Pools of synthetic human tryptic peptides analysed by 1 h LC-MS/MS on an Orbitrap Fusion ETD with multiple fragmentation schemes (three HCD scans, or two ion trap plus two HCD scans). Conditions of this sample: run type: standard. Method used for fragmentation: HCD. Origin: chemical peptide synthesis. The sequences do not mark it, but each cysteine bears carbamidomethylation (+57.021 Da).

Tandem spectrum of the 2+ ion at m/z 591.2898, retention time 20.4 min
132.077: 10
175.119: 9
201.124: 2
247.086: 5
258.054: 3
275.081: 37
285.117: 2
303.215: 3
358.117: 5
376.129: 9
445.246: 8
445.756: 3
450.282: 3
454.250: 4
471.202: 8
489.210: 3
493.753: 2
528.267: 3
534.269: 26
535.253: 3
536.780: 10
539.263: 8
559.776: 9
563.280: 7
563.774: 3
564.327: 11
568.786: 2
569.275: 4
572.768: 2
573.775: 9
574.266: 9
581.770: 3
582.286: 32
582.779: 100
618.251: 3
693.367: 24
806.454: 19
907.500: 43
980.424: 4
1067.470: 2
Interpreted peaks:
y1: 175.12
a2: 247.09
b2-NH3: 258.05
b2: 275.08
y2: 303.22
b3-H2O: 358.12
b3: 376.13
y7-H2O^2: 445.25
y3: 450.28
y7^2: 454.25
b4-H2O: 471.20
b4: 489.21
y8^2: 534.27
y4: 564.33
precursor-H2O^2: 582.29
precursor-NH3^2: 582.78
b5: 618.25
y5: 693.37
y6: 806.45
y7: 907.50
Likeliest peptide: NCTIENFKR
ID confidence: 99%
Monoisotopic mass: 1180.5659 Da
Bond coverage: 8 of 8
Precursor neutral mass: 1180.565 Da